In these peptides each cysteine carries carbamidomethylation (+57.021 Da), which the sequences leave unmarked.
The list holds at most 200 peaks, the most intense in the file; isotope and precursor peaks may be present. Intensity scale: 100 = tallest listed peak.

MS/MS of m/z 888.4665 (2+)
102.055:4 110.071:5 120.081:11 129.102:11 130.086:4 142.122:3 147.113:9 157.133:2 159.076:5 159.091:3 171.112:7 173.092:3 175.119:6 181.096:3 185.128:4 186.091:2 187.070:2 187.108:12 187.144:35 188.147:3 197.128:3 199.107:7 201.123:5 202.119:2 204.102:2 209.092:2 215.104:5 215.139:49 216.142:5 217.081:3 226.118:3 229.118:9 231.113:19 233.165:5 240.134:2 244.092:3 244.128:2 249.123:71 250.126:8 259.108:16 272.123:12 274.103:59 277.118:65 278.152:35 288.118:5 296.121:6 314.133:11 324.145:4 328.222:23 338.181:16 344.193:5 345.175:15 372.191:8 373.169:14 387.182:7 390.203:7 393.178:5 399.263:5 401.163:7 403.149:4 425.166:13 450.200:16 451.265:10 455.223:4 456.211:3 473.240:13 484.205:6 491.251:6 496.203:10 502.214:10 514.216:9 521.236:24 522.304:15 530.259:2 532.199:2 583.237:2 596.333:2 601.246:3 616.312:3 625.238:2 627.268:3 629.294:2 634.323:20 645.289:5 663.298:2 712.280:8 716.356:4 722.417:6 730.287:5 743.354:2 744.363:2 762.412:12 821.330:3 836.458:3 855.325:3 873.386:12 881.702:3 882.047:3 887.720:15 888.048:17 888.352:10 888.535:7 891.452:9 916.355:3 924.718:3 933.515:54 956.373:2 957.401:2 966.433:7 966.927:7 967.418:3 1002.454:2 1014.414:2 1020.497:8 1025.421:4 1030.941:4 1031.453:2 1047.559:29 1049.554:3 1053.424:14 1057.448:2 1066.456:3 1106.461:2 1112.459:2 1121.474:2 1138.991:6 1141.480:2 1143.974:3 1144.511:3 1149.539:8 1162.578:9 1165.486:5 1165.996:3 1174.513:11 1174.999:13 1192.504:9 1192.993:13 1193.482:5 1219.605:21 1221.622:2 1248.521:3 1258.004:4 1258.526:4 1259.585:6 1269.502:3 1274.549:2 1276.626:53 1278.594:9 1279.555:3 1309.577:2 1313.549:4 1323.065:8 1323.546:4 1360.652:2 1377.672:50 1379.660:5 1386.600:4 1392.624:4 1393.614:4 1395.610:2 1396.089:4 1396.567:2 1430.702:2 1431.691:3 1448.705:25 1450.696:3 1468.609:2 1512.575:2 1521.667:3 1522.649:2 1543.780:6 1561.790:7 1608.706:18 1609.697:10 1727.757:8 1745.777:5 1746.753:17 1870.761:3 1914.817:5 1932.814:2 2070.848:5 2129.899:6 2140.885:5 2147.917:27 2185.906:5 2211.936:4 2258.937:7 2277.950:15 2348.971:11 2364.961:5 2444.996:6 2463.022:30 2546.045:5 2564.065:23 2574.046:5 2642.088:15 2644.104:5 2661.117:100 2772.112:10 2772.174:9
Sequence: TLLATGGDNPNSLAIYR
How sure: near certain, 99%
Elemental formula: C77H126N22O26
Calculated mass: 1774.9214 Da
Precursor error: -1.6 ppm
Intensity explained: 24%
Bonds covered: 14 of 16
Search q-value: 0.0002
Neutral mass: 1774.918 Da
Order not shown by the fragments: T1-L2, S12-L13
Identified fragments: y1 = 175.119, y2 = 338.181, y3 = 451.265, y4 = 522.304, y6 = 722.417, y7 = 836.458, y8 = 933.515, y9 = 1047.559, y10 = 1162.578, y11 = 1219.605, y12 = 1276.626, y13 = 1377.672, y14 = 1448.705, y15 = 1561.790, b2 = 215.139, b3 = 328.222, b4 = 399.263, y13-NH3 = 1360.652, y14-H2O = 1430.702, y14-NH3 = 1431.691, y15-H2O = 1543.780, b2-H2O = 197.128, b7-H2O = 596.333, a2 = 187.144, a2 iso1 = 188.147, b2 iso1 = 216.142

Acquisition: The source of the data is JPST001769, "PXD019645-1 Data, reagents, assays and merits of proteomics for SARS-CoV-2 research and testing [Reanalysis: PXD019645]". Digestion was done with trypsin. Instrument | Orbitrap Fusion Lumos.